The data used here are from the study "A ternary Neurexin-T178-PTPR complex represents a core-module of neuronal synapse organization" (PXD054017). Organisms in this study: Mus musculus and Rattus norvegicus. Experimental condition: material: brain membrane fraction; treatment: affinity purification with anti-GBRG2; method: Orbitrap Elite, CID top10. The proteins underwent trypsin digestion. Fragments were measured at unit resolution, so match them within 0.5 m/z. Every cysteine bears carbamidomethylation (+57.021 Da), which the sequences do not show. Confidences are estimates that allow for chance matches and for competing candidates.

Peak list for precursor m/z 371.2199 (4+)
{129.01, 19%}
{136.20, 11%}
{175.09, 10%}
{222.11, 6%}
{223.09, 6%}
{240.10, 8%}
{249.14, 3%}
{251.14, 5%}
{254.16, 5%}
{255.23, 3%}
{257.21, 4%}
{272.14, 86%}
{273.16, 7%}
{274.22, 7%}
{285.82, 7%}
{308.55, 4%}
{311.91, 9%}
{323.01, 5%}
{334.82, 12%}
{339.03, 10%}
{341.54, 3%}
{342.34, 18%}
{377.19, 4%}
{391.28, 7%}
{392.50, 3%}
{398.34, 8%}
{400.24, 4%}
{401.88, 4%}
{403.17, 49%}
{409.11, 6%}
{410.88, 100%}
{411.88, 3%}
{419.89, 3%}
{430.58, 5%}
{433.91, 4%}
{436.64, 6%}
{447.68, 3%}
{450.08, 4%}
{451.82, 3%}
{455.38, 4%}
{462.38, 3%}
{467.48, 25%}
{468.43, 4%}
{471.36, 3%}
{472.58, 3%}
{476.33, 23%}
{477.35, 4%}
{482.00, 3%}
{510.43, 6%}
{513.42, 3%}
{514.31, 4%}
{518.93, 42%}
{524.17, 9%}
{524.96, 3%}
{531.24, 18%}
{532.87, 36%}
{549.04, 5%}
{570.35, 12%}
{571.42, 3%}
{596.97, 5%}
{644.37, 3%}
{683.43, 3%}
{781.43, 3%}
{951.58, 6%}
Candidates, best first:
#1 EKQYLHIGLKPR	almost certain, 99%
Formula: C68H112N20O17
Monoisotopic mass: 1480.8514 Da
Bond coverage: 7 of 11
Precursor neutral mass: 1480.850 Da
What each peak is: 175.09 is y1+, 272.14 is y2+, 513.42 is y4+, 570.35 is y5+, 683.43 is y6+, 342.34 is y6++, 410.88 is y7++, 467.48 is y8++, 311.91 is y8+++, 254.16 is y2-H2O+, 240.10 is b2-H2O+, 531.24 is b4-H2O+, 644.37 is b5-H2O+, 476.33 is b8-H2O++, 532.87 is b9-H2O++, 136.20 is imm. Y, 571.42 is y5+ isotope